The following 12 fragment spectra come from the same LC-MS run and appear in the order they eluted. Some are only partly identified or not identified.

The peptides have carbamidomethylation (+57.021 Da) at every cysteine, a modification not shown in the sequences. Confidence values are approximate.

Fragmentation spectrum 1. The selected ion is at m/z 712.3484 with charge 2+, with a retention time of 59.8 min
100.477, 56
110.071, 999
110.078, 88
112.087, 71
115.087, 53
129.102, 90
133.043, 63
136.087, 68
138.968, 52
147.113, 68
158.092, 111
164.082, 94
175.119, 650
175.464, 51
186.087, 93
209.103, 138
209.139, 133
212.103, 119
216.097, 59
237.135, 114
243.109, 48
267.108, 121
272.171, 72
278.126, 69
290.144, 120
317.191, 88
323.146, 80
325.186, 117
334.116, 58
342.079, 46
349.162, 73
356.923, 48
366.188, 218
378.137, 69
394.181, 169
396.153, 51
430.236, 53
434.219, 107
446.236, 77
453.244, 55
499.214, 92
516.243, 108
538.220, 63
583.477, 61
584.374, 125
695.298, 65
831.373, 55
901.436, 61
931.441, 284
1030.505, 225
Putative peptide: ANAHVSQLSPEDR
Reliability: 99%
Calculated mass: 1422.6852 Da; Mass error: -2.0 ppm; Bonds covered: 6 of 12
Peak identities: 110.071 imm. H; 175.119 y1+; 931.441 y8+; 1030.505 y9+; 366.188 a4+; 394.181 b4+; 209.103 AH internal; 209.139 HV-CO internal; 290.144 y2+; 237.135 HV internal; 158.092 a2+; 516.243 y4+; 186.087 b2+; 499.214 y4-NH3+; 323.146 NAH internal; 112.087 imm. R-NH3; 216.097 SQ internal

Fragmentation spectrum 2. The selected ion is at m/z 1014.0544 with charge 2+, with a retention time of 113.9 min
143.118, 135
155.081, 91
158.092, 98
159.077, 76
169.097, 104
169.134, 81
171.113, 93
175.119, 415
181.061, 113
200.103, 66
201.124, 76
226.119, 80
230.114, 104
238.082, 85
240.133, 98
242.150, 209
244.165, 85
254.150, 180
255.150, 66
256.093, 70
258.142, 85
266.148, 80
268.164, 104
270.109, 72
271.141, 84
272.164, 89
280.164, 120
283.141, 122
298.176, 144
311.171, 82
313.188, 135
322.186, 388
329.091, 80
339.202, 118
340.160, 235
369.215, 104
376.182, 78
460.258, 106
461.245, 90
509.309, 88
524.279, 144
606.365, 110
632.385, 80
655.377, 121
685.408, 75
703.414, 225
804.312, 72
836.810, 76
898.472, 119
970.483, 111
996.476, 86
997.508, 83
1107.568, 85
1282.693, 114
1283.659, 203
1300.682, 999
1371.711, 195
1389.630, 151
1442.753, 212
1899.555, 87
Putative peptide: LSAAAGLAAPPSSSSVGSVAGLR picked at isotope +1
Reliability: 90%
Calculated mass: 2025.0855 Da; Bonds covered: 6 of 22
Peak identities: 1300.682 y14+; 175.119 y1+; 1442.753 y16+; 242.150 AGL internal; 1283.659 y14-NH3+; 1371.711 y15+; 254.150 b3-H2O+; 313.188 AAGL internal; 655.377 b8+; 1282.693 y14-H2O+; 230.114 SAA internal; 158.092 y1-NH3+; 240.133 AAP internal; 272.164 b3+; 244.165 a3+; 258.142 SVA internal; 271.141 AAAG internal; 266.148 APP internal; 201.124 b2+; 200.103 AAG internal

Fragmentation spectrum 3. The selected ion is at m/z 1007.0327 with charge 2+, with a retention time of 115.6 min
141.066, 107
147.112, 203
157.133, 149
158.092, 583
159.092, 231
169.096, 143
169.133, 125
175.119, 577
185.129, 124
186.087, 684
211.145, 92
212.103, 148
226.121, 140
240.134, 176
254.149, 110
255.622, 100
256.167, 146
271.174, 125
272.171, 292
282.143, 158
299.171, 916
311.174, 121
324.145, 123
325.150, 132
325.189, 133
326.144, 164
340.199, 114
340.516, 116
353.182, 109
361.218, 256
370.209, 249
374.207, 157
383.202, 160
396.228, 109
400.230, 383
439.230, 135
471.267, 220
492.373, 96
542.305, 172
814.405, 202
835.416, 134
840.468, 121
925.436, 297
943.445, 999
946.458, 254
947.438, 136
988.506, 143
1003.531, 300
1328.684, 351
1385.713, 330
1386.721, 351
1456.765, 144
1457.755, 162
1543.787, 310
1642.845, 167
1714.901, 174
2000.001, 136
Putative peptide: NAIAVSAGPVEYGGALAAPAGR picked at isotope +1
Reliability: 99%
Calculated mass: 2011.0487 Da; Bonds covered: 13 of 21
Peak identities: 299.171 b3+; 186.087 b2+; 158.092 a2+; 175.119 y1+; 400.230 y4+; 1328.684 y14+; 1386.721 y15+ 13C; 1385.713 y15+; 1543.787 y17+; 1003.531 y11+; 370.209 b4+; 471.267 y5+; 240.134 AAP internal; 542.305 y6+; 1642.845 y18+; 383.202 y4-NH3+; 282.143 b3-NH3+; 157.133 AI-CO internal; 256.167 AIA internal; 1456.765 y16+; 169.096 AP internal; 226.121 AGP internal; 325.189 AGPV internal; 271.174 a3+; 185.129 AI internal; 840.468 y10+; 254.149 GPV internal; 353.182 b4-NH3+

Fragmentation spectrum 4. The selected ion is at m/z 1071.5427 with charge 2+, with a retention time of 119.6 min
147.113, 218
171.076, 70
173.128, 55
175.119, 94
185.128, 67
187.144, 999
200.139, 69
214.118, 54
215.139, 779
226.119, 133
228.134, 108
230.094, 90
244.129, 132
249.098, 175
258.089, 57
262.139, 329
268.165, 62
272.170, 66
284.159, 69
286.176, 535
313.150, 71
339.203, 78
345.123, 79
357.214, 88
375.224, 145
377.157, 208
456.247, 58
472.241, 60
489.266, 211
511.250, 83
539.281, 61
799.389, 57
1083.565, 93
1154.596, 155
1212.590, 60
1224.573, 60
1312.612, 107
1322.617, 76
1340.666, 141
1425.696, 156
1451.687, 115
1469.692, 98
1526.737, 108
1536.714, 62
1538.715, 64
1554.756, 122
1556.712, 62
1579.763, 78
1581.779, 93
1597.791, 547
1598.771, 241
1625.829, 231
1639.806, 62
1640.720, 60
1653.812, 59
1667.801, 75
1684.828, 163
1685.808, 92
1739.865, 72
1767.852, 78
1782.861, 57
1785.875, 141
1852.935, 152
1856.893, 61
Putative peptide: no peptide assigned

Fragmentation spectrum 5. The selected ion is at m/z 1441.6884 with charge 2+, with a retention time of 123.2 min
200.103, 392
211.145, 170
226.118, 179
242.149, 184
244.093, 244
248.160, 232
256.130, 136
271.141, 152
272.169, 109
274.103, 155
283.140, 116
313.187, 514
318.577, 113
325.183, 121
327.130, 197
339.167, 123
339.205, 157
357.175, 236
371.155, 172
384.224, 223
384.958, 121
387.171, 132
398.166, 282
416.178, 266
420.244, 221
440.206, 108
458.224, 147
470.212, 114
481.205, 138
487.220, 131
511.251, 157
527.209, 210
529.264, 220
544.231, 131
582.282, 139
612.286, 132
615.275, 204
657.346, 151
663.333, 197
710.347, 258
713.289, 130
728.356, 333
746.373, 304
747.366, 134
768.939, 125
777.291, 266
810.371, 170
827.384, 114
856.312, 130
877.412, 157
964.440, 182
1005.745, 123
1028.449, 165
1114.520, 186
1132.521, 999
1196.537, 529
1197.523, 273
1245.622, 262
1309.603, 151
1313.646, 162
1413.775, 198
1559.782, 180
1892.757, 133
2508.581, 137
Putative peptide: IAQATDGALASGAMGTGVLPASMM(ox)QDTATK picked at isotope +1
Reliability: 85%
Calculated mass: 2880.3667 Da; Bonds covered: 10 of 29
Peak identities: 1132.521 y24-H2O++; 1196.537 y11+; 313.187 b3+; 728.356 b8+; 746.373 y7-CH4SO+; 416.178 QATD internal; 1245.622 y12-CH4SO+; 710.347 b8-H2O+; 244.093 DGA internal; 357.175 DGAL internal; 248.160 y2+; 384.224 b4+; 420.244 y4+; 663.333 y6+; 242.149 GAL internal; 964.440 y9-CH4SO+; 1559.782 y16-CH4SO+; 810.371 y7+; 1028.449 y9+; 877.412 y8-CH4SO+; 274.103 TDG internal; 271.141 AQA internal; 1309.603 y12+; 582.282 b6-H2O+; 256.130 PAS internal; 387.171 PASM internal

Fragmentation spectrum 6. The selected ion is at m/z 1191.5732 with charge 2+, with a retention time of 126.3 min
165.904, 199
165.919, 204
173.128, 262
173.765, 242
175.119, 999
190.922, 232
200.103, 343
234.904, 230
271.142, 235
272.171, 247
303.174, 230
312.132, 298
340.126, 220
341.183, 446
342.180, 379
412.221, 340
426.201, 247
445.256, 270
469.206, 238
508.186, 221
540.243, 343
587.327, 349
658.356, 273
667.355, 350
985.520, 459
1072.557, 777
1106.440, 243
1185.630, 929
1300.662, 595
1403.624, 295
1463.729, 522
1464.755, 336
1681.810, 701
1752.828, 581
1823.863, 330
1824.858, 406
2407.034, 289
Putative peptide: SLGGDGAAASMYDLSGAGAAAAAAAQR picked at isotope +1
Reliability: 99%
Calculated mass: 2380.1077 Da; Bonds covered: 13 of 26
Peak identities: 175.119 y1+; 1185.630 y14+; 1072.557 y13+; 1681.810 y18+; 1300.662 y15+; 1752.828 y19+; 1463.729 y16+; 985.520 y12+; 1824.858 y20+ 13C; 342.180 AAAQ internal; 587.327 y6+; 200.103 AQ internal; 540.243 b7-H2O+; 1823.863 y20+; 658.356 y7+; 445.256 y4+; 173.128 a2+; 469.206 b6-H2O+; 271.142 AAQ internal; 303.174 y2+

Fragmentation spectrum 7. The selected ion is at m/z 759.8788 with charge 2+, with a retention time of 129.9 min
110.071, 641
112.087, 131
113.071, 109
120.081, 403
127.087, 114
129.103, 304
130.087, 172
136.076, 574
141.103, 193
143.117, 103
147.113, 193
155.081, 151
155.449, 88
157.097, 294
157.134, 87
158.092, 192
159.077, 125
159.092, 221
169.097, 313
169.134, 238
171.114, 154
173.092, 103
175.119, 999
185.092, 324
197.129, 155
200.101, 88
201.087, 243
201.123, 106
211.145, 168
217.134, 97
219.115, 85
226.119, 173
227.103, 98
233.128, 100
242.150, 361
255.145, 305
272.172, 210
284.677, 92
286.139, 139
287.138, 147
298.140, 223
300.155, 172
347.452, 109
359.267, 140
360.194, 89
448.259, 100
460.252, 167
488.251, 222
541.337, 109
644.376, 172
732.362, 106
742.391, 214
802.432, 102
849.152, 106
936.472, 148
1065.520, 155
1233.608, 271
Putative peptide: SPTPAEYEAVVAER
Reliability: 80%
Peak identities: 175.119 y1+; 136.076 imm. Y; 185.092 b2+; 157.097 a2+; 1233.608 y11+; 298.140 PAE internal; 158.092 y1-NH3+; 300.155 EAV internal; 644.376 y6+; 1065.520 y9+; 936.472 y8+; 287.138 y2-NH3+; 286.139 b3+; 112.087 imm. R-NH3

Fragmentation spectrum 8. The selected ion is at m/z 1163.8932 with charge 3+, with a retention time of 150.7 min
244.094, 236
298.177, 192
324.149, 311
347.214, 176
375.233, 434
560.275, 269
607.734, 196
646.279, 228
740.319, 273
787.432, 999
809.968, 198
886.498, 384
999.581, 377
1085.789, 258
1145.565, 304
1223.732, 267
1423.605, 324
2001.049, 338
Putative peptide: HWM(ox)DSGSGESAAAAIPESANFNEIIVPTVDTVR picked at isotope +2
Reliability: 55%
Peak identities: 787.432 y7+; 375.233 y3+; 886.498 y8+; 999.581 y9+; 2001.049 y18+; 324.149 b2+; 244.094 NE internal; 646.279 PESANF internal; 607.734 b12-H2O++; 298.177 VPT internal

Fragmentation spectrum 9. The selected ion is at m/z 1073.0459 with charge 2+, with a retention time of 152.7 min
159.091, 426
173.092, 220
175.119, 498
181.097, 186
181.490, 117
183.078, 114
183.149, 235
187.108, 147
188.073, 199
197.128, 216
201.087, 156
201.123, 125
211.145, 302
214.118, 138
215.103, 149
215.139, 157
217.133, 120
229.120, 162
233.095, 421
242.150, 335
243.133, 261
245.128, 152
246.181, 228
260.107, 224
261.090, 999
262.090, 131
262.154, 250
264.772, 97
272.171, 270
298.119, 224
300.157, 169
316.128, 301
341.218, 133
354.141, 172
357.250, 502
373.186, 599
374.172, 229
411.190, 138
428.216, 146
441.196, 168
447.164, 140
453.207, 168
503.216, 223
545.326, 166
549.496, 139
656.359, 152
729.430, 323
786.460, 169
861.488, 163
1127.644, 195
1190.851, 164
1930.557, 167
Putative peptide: MELEWEAQGAGGVLQLGEVK picked at isotope +1
Reliability: 90%
Calculated mass: 2143.0620 Da; Bonds covered: 7 of 19
Peak identities: 261.090 b2+; 159.091 imm. W; 233.095 a2+; 374.172 b3+; 246.181 y2+; 503.216 b4+; 1127.644 y12+; 300.157 LGE internal; 786.460 y7+; 545.326 y5+; 656.359 y6-NH3+; 428.216 QLGE internal; 214.118 GGV internal; 341.218 VLQ internal

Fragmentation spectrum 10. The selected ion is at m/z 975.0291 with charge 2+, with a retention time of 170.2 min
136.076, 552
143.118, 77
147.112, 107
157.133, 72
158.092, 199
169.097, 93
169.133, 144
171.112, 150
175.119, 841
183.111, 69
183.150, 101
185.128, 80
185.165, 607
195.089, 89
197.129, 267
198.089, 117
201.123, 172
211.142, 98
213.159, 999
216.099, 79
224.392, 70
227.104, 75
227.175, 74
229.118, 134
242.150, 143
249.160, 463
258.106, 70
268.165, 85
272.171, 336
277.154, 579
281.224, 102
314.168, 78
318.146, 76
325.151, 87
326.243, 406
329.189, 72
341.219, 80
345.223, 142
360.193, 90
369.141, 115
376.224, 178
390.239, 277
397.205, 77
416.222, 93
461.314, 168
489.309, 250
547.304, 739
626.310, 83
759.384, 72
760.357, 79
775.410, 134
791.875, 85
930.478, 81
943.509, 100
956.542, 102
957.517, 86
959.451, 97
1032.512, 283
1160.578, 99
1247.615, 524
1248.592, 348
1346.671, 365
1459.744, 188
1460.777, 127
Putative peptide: LVLYLVSQGAELDAMGLR picked at isotope +1
Reliability: 99%
Calculated mass: 1947.0499 Da; Bonds covered: 11 of 17
Peak identities: 213.159 b2+; 175.119 y1+; 547.304 y5+; 185.165 a2+; 277.154 LY internal; 136.076 imm. Y; 1247.615 y12+; 249.160 LY-CO internal; 326.243 b3+; 1346.671 y13+; 1032.512 y10+; 390.239 LYL internal; 489.309 b4+; 158.092 y1-NH3+; 1459.744 y14+; 376.224 VLY internal; 201.123 LD-CO internal; 461.314 a4+; 171.112 GL internal; 345.223 y3+; 229.118 LD internal; 775.410 y7+; 198.089 SQ-H2O internal; 956.542 b9-NH3+; 1160.578 y11+; 216.099 SQ internal; 314.168 AEL internal; 143.118 GL-CO internal; 258.106 GAE internal

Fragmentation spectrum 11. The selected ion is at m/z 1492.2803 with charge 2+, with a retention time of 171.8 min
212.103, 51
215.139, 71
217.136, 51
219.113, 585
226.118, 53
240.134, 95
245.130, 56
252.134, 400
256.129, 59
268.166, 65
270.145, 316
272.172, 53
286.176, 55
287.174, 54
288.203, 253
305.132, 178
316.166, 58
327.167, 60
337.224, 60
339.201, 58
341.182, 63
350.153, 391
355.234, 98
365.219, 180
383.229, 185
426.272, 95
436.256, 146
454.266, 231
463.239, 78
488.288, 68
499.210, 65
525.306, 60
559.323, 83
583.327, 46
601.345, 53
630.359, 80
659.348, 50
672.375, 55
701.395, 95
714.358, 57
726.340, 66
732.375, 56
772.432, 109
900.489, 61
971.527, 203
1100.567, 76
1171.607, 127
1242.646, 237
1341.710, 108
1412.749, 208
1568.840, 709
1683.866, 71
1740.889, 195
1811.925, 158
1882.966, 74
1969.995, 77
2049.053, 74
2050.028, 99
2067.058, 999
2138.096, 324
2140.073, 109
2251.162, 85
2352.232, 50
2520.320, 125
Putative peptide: AFMLPATLAPSAAGDGVAVAAEAQAAAAAELR picked at isotope +1
Reliability: 99%
Calculated mass: 2981.5281 Da; Bonds covered: 26 of 31
Peak identities: 2067.058 y23+; 1568.840 y17+; 219.113 b2+; 252.134 PAT-H2O internal; 350.153 b3+; 2138.096 y24+; 270.145 PAT internal; 288.203 y2+; 1242.646 b13+; 454.266 PATLA internal; 1412.749 y15+; 971.527 y10+; 1740.889 b19+; 383.229 LPAT internal; 1811.925 b20+; 1171.607 b12+; 2520.320 y28+; 772.432 y8+; 1341.710 y14+; 2050.028 y23-NH3+; 701.395 y7+; 2251.162 y25+; 559.323 y5+; 630.359 y6+; 463.239 b4+; 1969.995 y22+; 1100.567 b11+; 2049.053 y23-H2O+; 1882.966 b21+; 1683.866 y18+; 215.139 TL internal; 488.288 y4+; 268.166 ATL-H2O internal; 900.489 y9+; 327.167 APSA internal; 256.129 APS internal; 714.358 b7-H2O+; 732.375 b7+; 245.130 ML internal; 286.176 ATL internal; 217.136 ML-CO internal; 2352.232 y26+

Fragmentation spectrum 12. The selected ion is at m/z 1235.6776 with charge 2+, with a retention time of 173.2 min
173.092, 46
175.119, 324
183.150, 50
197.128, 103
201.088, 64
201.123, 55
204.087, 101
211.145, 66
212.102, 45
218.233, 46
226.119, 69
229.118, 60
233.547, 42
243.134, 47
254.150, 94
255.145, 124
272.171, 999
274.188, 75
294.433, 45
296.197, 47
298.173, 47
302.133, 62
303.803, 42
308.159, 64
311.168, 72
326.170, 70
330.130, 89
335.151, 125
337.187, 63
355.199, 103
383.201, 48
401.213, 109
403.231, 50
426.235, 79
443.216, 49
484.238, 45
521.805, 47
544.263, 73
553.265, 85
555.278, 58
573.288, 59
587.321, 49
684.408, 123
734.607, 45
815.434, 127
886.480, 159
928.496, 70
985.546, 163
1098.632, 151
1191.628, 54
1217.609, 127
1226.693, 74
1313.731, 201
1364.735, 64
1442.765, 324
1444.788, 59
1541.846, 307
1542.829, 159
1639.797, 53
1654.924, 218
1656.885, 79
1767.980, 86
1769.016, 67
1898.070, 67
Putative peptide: ASLTAEELLVESQLVAMGLLEPR picked at isotope +1
Reliability: 99%
Calculated mass: 2468.3196 Da; Bonds covered: 15 of 22
Peak identities: 272.171 y2+; 175.119 y1+; 1442.765 y13+; 1541.846 y14+; 1654.924 y15+; 1313.731 y12+; 985.546 y9+; 886.480 y8+; 1098.632 y10+; 815.434 y7+; 255.145 y2-NH3+; 684.408 y6+; 401.213 y3+; 355.199 b4-H2O+; 254.150 b3-H2O+; 330.130 AEE internal; 1767.980 y16+; 426.235 b5-H2O+; 1226.693 y11+; 928.496 b9+; 201.088 AE internal; 302.133 TAE internal; 229.118 VE internal; 573.288 b6+; 555.278 b6-H2O+; 201.123 SL internal; 443.216 AEEL internal; 383.201 y3-H2O+; 243.134 EL internal; 173.092 TA internal

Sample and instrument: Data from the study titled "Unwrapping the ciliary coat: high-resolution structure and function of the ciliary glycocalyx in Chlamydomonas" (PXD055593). The sample was sourced from Chlamydomonas reinhardtii. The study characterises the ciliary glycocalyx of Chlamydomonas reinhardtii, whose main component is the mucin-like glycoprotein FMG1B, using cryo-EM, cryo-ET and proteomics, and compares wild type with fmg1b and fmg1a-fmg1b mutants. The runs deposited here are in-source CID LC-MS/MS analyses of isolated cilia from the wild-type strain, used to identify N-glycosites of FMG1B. Conditions of this sample: strain: M32; genotype: wild type; material: isolated cilia. Protein digestion was performed with trypsin. The peptide ions were fragmented by HCD; the mass spectrometer was Q Exactive HF.